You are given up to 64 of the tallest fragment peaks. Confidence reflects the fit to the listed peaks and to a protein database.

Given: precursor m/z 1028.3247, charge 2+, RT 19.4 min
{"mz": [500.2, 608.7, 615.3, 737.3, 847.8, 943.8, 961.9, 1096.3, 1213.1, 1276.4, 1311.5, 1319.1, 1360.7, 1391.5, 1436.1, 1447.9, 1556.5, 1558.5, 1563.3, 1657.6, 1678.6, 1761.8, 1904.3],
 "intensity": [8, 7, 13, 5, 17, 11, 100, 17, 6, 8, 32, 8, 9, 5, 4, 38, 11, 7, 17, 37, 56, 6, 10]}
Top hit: LAADEDDDDDDEEDDDED
Probability correct: 0.90
Close rivals: none close
Modified residues: none; Calculated mass: 2054.6356 Da; Mass error: -0.4 ppm; Bond coverage: 5 of 17; Species: Homo sapiens; Cleavage: one end was not made by the enzyme; Residues whose order the peaks leave open: L1-E5, D10-E12, E13-D15, D16-D18
Interpreted peaks:
737.3	y6+
1096.3	y9+
1556.5	y13+
500.2	b5+
615.3	b6+
1678.6	b15+

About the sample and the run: The sample was sourced from Homo sapiens. Recorded for this sample: material: cultured cells; health: colorectal cancer; mixed cell lines: SW480 (non-metastatic) and SW620 (metastatic). Proteolysis: trypsin. The instrument used was LTQ Orbitrap Velos. Fragment m/z values are accurate only to about 0.5.